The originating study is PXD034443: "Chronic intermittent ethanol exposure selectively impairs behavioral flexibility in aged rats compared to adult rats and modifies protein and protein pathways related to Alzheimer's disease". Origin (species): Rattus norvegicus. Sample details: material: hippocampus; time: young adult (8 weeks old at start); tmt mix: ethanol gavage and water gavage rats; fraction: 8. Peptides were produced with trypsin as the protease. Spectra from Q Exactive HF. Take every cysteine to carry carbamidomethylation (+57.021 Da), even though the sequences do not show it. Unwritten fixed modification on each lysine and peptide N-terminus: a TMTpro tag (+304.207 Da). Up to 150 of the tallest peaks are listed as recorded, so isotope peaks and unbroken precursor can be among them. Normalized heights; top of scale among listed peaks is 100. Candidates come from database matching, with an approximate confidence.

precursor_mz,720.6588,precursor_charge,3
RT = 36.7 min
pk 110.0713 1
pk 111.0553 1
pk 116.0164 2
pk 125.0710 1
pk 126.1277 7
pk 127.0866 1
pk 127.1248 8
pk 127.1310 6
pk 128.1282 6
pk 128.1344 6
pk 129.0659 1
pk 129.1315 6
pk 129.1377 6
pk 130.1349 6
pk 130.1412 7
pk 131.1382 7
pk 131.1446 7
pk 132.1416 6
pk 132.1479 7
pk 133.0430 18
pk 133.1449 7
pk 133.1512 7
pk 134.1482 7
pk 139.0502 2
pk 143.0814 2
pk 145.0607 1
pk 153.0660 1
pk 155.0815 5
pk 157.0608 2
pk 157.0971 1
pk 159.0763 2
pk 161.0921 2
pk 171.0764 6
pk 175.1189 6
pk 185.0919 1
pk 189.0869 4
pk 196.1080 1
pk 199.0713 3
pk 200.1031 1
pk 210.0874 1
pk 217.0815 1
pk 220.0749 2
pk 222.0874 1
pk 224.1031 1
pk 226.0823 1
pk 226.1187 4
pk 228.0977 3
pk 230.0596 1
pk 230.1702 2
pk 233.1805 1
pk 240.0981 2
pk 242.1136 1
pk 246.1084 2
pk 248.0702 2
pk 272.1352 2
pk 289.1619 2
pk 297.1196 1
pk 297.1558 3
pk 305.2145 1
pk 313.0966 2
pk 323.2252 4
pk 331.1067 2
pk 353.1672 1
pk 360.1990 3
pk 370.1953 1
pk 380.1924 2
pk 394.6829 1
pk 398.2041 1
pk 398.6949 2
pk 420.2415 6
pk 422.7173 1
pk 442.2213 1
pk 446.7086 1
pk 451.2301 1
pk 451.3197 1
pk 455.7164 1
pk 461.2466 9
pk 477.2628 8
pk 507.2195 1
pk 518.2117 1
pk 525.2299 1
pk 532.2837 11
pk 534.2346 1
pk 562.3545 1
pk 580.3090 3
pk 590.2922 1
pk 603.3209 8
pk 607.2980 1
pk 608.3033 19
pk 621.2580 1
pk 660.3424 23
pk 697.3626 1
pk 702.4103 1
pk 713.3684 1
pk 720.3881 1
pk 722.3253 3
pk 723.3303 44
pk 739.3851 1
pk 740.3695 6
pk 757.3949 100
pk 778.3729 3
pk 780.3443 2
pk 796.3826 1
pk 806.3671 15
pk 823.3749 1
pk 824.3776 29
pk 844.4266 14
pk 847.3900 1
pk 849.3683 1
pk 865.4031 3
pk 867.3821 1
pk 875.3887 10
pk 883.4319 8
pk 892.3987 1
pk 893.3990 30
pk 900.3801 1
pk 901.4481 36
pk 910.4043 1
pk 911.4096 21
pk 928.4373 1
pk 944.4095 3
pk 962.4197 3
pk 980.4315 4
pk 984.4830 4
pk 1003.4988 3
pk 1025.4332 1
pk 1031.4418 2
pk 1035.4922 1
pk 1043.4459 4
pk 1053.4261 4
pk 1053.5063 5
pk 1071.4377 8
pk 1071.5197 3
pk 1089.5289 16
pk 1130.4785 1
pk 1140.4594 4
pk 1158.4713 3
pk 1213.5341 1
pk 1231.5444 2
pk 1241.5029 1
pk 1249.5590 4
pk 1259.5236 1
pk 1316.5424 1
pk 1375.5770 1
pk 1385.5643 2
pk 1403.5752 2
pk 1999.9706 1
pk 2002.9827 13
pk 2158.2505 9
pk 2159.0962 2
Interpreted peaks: {"175.12": "y1 +R", "289.16": "y2 +N", "360.20": "y3 +A", "461.25": "y4 +T", "532.28": "y5 +A", "603.32": "y6 +A", "660.34": "y7 +G", "757.39": "y8 +P", "844.43": "y9 +S", "422.72": "y9++", "901.45": "y10 +G", "451.23": "y10++", "1089.53": "y12 +ST", "1249.56": "y13 +C", "420.24": "b1 +D", "477.26": "b2 +G", "608.30": "b3 +M", "723.33": "b4 +D", "824.38": "b5 +T", "911.41": "b6 +S", "1071.44": "b7 +C", "1158.47": "b8 +S", "1259.52": "b9 +T", "1316.54": "b10 +G", "1403.58": "b11 +S", "272.14": "y2-NH3", "739.39": "y8-H2O", "740.37": "y8-NH3", "370.20": "y8-H2O++", "883.43": "y10-H2O", "442.22": "y10-H2O++", "984.48": "y11-H2O", "1071.52": "y12-H2O", "1231.54": "y13-H2O", "590.29": "b3-H2O", "806.37": "b5-H2O", "893.40": "b6-H2O", "1053.43": "b7-H2O", "1140.46": "b8-H2O", "1241.50": "b9-H2O", "1385.56": "b11-H2O", "580.31": "a3", "796.38": "a5", "1043.45": "a7", "1130.48": "a8", "1375.58": "a11", "127.09": "internal PG-CO", "129.07": "internal GA", "143.08": "internal AA", "145.06": "internal GS", "155.08": "internal PG", "157.10": "internal SP-CO", "159.08": "internal TG", "161.09": "internal TS-CO", "171.08": "internal TS-H2O", "185.09": "internal SP", "189.09": "internal TS", "199.07": "internal DT-H2O", "200.10": "internal GAA", "217.08": "internal DT", "220.07": "internal SC-CO", "224.10": "internal GSP-H2O", "226.12": "internal PGA", "228.10": "internal STG-H2O", "230.06": "internal SC-H2O", "242.11": "internal GSP", "246.11": "internal STG", "248.07": "internal SC", "297.16": "internal PGAA", "398.20": "internal PGAAT", "133.04": "imm C(cam)", "305.21": "cleaved tag", "126.13": "tag reporter", "127.12": "tag reporter", "127.13": "tag reporter", "128.13": "tag reporter", "128.13": "tag reporter", "129.13": "tag reporter", "129.14": "tag reporter", "130.13": "tag reporter", "130.14": "tag reporter", "131.14": "tag reporter", "131.14": "tag reporter", "132.14": "tag reporter", "132.15": "tag reporter", "133.14": "tag reporter", "133.15": "tag reporter", "134.15": "tag reporter"}
Best candidate: DGMDTSCSTGSPGAATANR (99%)
Modifications: only the fixed ones; Elemental formula: C77[13C]7H139N25[15N]2O35S2; Mass error: +0.1 ppm; Intensity explained: 84%; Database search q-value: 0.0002; From protein: Sphingosine 1-phosphate receptor 5 (S1pr5, Q9JKM5); Residues: 374-392; Taxon: Rattus norvegicus; Observed mass: 2158.955 Da; Stretches of unproven order: none